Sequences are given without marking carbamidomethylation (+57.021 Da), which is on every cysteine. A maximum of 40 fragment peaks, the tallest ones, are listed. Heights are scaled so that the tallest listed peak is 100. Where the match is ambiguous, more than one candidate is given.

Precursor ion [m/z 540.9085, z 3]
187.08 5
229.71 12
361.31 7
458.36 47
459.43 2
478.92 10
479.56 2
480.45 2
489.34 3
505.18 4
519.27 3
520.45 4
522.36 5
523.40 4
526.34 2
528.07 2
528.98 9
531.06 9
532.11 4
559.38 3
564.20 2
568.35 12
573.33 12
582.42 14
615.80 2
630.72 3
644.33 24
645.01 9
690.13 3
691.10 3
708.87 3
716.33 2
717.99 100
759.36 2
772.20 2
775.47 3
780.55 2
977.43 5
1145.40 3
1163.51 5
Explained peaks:
mz,ion
187.08,b2
229.71,y4^2+
361.31,y3
458.36,y4
459.43,y4 isotope
478.92,y12^3+
489.34,b9^2+
519.27,b5
573.33,b10-H2O^2+
582.42,b10^2+
630.72,b11^2+
644.33,y5
708.87,y12-H2O^2+
717.99,y12^2+
759.36,y6
775.47,y13^2+
977.43,b9
1145.40,b10-H2O
1163.51,b10
Interpretation: ADFGKPMDDWPGER, probability 99%
Calculated mass: 1619.7038 Da
Precursor mass error: -0.1 ppm
Matched intensity: 75%
Cleavages seen: 7 of 13
Measured neutral mass: 1619.704 Da

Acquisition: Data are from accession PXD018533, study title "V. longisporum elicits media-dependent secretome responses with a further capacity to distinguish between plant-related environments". The sample was prepared from Verticillium longisporum. Supernatant proteins precipitated with TCA/acetone, separated by 12% SDS-PAGE, lanes cut into ten slices, in-gel trypsin digestion; C18 PepMap nano-LC with LTQ Velos Pro MS/MS; Proteome Discoverer Sequest/Mascot search, spectral counting. The sample: strain: Vl43; material: culture supernatant (exoproteome); medium: simulated xylem medium; time: 4 days in test medium after 4 days pre-culture. The proteins were cleaved with trypsin. Fragmentation was carried out by CID, with LTQ Orbitrap Velos as the instrument. MS2 resolution: low (0.5 m/z tolerance).